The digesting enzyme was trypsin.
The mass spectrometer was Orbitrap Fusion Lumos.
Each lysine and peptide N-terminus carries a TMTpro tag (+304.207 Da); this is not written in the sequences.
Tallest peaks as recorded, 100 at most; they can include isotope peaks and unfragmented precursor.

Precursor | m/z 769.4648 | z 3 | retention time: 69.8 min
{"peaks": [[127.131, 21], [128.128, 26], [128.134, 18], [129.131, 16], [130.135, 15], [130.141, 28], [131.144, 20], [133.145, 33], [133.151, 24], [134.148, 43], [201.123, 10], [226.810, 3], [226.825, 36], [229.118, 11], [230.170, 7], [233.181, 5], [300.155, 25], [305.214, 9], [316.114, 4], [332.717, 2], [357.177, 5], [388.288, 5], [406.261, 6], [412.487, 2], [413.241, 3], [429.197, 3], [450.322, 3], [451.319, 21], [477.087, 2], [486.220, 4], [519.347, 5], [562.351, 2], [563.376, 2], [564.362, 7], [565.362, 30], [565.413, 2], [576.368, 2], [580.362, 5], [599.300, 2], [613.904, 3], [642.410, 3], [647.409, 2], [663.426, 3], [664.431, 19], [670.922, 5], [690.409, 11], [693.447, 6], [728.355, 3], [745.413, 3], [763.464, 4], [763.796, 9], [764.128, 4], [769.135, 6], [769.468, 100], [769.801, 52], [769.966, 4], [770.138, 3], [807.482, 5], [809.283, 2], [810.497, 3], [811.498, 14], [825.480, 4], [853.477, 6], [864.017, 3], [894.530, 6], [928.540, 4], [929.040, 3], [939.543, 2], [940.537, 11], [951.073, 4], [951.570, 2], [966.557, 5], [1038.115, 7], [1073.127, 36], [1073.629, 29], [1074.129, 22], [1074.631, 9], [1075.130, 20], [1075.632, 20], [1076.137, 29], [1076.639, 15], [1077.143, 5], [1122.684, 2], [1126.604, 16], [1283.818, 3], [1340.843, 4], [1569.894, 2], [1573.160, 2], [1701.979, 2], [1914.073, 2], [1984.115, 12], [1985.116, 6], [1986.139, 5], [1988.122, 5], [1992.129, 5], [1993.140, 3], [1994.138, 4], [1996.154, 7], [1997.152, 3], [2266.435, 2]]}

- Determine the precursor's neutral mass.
  M = (m/z − 1.00728) × 3 = 2305.373 Da.

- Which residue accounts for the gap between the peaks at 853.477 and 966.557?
  The gap amounts to 113.080; the matching residue is leucine or isoleucine (L/I) at residue mass 113.084.

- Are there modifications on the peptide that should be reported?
  No.

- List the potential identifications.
  TLGNYLGGTKLEK (prob. 99%)

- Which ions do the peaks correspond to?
  127.131,reporter
128.128,reporter
128.134,reporter
129.131,reporter
130.135,reporter
130.141,reporter
131.144,reporter
133.145,reporter
133.151,reporter
134.148,reporter
305.214,intact tag
406.261,b1
451.319,y1
519.347,b2
562.351,y2-H2O
563.376,y4 2+
576.368,b3
580.362,y2
613.904,y5 2+
642.410,y6 2+
670.922,y7 2+
690.409,b4
693.447,y3
763.464,precursor-H2O 3+
763.796,precursor-NH3 3+
764.128,precursor-NH3 3+ isotope
769.468,precursor 3+
769.801,precursor 3+ isotope
770.138,precursor 3+ 2nd isotope
807.482,b10 2+
825.480,a5
853.477,b5
864.017,b11 2+
894.530,y11 2+
928.540,b12 2+
929.040,b12 2+ isotope
951.073,y12 2+
951.570,y12 2+ isotope
966.557,b6
1283.818,y6
1340.843,y7

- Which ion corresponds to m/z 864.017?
  That's b11 2+ at m/z 864.017, in other words the first 11 residues (TLGNYLGGTKL), charge 2+.

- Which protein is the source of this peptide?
  succinate dehydrogenase (sdhA, Q6MRQ0), residues 457 to 469.